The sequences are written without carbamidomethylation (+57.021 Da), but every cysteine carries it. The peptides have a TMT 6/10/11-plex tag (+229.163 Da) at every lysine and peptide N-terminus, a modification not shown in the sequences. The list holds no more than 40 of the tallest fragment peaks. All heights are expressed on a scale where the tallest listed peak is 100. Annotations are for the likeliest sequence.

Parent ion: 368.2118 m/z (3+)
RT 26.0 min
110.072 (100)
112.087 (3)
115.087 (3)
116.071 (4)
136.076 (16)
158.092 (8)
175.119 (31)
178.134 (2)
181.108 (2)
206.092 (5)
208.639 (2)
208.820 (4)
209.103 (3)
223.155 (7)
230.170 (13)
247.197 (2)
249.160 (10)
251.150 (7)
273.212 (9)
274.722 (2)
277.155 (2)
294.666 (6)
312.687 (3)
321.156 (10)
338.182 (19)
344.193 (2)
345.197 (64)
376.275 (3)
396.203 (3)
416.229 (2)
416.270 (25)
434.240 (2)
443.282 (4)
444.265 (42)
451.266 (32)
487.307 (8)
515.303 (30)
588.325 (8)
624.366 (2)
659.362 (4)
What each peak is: y1 175.119, y2 338.182, y3 451.266, y4 588.325, y4^2 294.666, y5 659.362, b1 345.197, b2 444.265, b3 515.303, y1-17 158.092, y2-17 321.156, y3-17 434.240, a2 416.270, a3 487.307, AH-28 internal 181.108, AH internal 209.103, HL-28 internal 223.155, LY-28 internal 249.160, HL internal 251.150, LY internal 277.155, immonium H 110.072, immonium R-17 112.087, immonium Y 136.076, intact tag 230.170
Candidates:
1. DVAHLYR | very strong, 99%
Theoretical neutral mass: 1101.6134 Da | Precursor mass error: +0.2 ppm | Explained intensity: 90% | Bonds covered: 6 of 6 | Order not shown by the fragments: none

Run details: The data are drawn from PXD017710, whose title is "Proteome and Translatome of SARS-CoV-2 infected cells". Species sampled: Homo sapiens. Recorded for this sample: run type: fraction series; material: cells; fraction: 3. Peptides were generated by digestion with trypsin. The fragmentation method was HCD, and the measurements were made on Q Exactive HF.